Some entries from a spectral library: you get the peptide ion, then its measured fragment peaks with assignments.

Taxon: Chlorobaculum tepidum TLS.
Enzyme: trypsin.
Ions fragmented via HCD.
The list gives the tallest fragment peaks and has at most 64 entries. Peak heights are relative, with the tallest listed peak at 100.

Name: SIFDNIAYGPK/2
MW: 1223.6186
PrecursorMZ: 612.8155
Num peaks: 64
185.128 5 int(IA)
187.144 6
197.128 19
201.123 30 b2
213.087 5
215.139 3
217.097 3
219.149 3
226.154 4 y2-H2O
228.134 3 int(NI)
230.077 4 int(DN)
235.108 7 int(AY)
244.165 12 y2
246.124 4
247.108 8
251.150 3
263.103 11 int(FD)
268.165 3
274.119 5
275.103 5
296.197 6
301.187 36 y3
310.213 5
321.156 3
339.168 5
343.161 7 int(DNI)
357.069 3
367.235 4
377.146 11 int(FDN)
386.133 3
414.200 4 int(DNIA)
433.209 4
464.251 28 y4
481.241 3
499.252 4
513.790 3
514.308 7
535.288 36 y5
556.284 4
561.268 3
565.310 9
644.315 3
645.321 4
648.372 11 y6
684.336 4
684.414 3
728.373 11
743.444 5
744.389 4
762.415 34 y7
841.458 4
857.469 6
860.415 5 y8-NH3
877.441 46 y8
888.409 3
912.495 3
927.510 8
928.512 8
1001.500 3
1006.501 4 y9-H2O
1009.521 5
1024.510 100 y9
1026.577 4
1027.581 9
Conf.: 99%

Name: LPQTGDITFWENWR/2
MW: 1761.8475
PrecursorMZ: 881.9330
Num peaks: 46
183.149 17 a2
185.091 7
194.299 7
197.128 31
199.180 12
212.103 46
215.592 8
226.118 23
262.139 12
283.176 13
304.145 8
309.156 9 int(PQT-H2O)
310.212 18
311.171 55
315.699 8
327.166 10 int(PQT)
375.224 24
425.240 33
440.248 7 b4
507.291 11
553.335 9
557.303 19
571.345 100
593.662 11
620.376 10
640.371 8
670.418 10
671.589 8
790.362 16 y5
817.495 10
829.760 8
907.656 9
937.429 19 y6
1003.109 10
1003.251 12
1003.372 10
1038.478 34 y7
1151.561 20 y8
1266.597 16 y9
1323.605 29 y10
1424.655 43 y11
1440.205 9
1454.310 9
1535.693 21 y12-NH3
1552.698 11
1682.301 9
Conf.: 99%

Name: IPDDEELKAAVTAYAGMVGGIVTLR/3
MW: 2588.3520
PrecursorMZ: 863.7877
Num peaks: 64
183.149 24 a2
185.092 18
201.123 20
203.121 20
204.134 25
207.112 34
211.144 28 b2
214.118 23 int(VGG)
227.101 20
228.133 21 int(GGI)
229.093 47
231.116 44
233.165 28
240.134 27
254.150 26
261.160 19
262.118 29
283.111 18
288.202 17 y2
302.152 21
311.135 22
326.172 19 b3
328.161 60
333.189 31
345.158 36 int(GMVG)
376.160 24
418.171 19
430.207 21
445.185 29
446.166 25
459.201 21
463.194 27
475.230 24
517.203 22
527.225 21
544.251 38
545.230 29
545.272 22
562.262 49
588.276 44
598.261 24
615.291 19
616.270 30
633.298 55
658.353 26
671.306 24
675.292 24
699.281 40 b6
715.447 100 y7
729.300 17
747.315 54
770.381 18
812.366 22 b7
814.515 42 y8
845.412 18
846.387 24
945.553 26 y9
950.455 36
1002.574 89 y10
1011.494 22 b9
1073.614 55 y11
1074.519 18
1236.673 35 y12
1307.695 17
Conf.: 99%

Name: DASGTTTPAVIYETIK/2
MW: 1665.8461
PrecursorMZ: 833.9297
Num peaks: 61
181.096 5
185.092 11
185.633 5
187.071 21 b2
200.103 5
217.081 6
217.134 14
224.102 6
226.082 7
228.097 11
243.097 6
245.127 9
256.093 12 b3-H2O
260.197 6 y2
268.165 34 int(PAV)
274.104 10 b3
306.500 6
311.135 7
313.114 11 b4-H2O
331.125 6 b4
353.255 7
361.245 9 y3
372.190 6
381.250 13 int(PAVI)
385.395 6
394.162 6 int(YET)
412.183 9
414.162 8 b5-H2O
432.173 7 b5
460.230 7
473.402 7
490.287 12 y4
497.198 9
574.317 8
580.235 7
598.248 11
615.845 6
619.392 10
638.332 6
653.350 33 y5
687.398 6
741.428 6
756.392 19
766.436 21 y6
769.431 12
769.508 24
774.404 10
799.417 8
815.483 7
865.500 9 y7
913.440 9
936.548 7 y8
984.477 17
996.481 7
1002.424 11
1002.539 11
1015.577 8 y9-H2O
1033.593 100 y9
1039.926 7
1134.642 16 y10
1235.693 16 y11
Conf.: 99%